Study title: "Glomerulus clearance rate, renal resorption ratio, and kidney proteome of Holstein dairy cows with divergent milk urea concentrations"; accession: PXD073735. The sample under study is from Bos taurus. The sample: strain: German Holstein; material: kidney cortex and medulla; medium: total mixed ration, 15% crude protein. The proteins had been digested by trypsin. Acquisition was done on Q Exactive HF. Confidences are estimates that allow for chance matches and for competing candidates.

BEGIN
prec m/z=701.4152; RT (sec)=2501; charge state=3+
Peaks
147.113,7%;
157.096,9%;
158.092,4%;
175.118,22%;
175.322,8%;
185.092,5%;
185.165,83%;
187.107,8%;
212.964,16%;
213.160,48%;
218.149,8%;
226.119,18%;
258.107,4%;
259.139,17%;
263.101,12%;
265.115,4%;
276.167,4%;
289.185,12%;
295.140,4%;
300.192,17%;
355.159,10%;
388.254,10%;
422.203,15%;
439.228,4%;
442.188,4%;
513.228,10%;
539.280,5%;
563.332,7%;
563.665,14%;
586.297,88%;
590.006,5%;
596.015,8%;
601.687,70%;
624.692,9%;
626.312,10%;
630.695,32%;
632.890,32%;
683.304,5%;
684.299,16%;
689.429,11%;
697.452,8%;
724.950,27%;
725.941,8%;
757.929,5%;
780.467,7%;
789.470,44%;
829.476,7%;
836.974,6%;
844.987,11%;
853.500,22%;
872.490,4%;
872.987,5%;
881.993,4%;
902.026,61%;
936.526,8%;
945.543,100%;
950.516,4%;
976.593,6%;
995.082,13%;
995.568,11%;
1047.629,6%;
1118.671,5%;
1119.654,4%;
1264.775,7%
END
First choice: IVSPQEALPGRKEPLVVAAK
Confidence in the match: confident
Could also be: -
Modified residues: none | Bond coverage: 12 of 19 | Taxon: Bos taurus | Neutral mass: 2101.224 Da
Interpreted peaks: 147.11 is y1 +K, 218.15 is y2 +A, 289.19 is y3 +A, 388.25 is y4 +V, 1264.78 is y12, 632.89 is y12(2+), 689.43 is y13(2+) +L, 724.95 is y14(2+) +A, 789.47 is y15(2+) +E, 853.50 is y16(2+) +Q, 902.03 is y17(2+) +P, 601.69 is y17(3+), 945.54 is y18(2+) +S, 630.70 is y18(3+), 995.08 is y19(2+) +V, 213.16 is b2 +IV, 300.19 is b3 +S, 780.47 is y15-H2O(2+), 844.99 is y16-NH3(2+), 185.17 is a2, 157.10 is int. SP-CO, 185.09 is int. SP, 187.11 is int. VS, 226.12 is int. PQ, 258.11 is int. QE, 355.16 is int. PQE, 539.28 is int. PQEAL